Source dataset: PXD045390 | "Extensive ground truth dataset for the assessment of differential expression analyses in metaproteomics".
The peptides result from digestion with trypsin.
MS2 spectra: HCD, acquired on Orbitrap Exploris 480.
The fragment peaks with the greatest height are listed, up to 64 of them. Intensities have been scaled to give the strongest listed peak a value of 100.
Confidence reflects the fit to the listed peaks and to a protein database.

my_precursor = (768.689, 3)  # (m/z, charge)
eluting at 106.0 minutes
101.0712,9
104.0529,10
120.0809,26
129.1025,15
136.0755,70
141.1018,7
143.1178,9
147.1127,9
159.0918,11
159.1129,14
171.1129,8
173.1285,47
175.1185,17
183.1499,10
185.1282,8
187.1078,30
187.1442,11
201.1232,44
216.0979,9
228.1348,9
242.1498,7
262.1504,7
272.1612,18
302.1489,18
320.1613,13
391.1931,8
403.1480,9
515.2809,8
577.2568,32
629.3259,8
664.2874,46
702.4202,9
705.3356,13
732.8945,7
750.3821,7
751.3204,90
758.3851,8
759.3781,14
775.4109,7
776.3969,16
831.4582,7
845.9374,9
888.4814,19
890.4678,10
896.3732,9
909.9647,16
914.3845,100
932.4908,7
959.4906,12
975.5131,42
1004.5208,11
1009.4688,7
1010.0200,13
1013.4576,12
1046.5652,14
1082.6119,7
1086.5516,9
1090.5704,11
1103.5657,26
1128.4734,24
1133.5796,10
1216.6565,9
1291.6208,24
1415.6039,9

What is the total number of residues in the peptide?
Number of residues: 22.

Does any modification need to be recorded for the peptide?
No, none.

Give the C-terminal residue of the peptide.
Arginine, i.e. R.

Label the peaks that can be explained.
914.38,y8
751.32,y7
136.08,immonium Y
173.13,a2
664.29,y6
201.12,b2
577.26,y5
120.08,immonium F
1291.62,b13
1128.47,y10
272.16,b3
175.12,y1
776.40,b8
759.38,b8-NH3
1013.46,y9
403.15,int(DTAD)
216.10,int(ASG)
896.37,y8-H2O
1415.60,y13
758.39,b8-H2O
515.28,b6
629.33,b7
391.19,y3
185.13,int(LA)

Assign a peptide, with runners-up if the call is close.
SLASGVNFIDTADVYSSGESER
Confidence: secure

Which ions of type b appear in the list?
b2, b3, b6, b7, b8 and b13.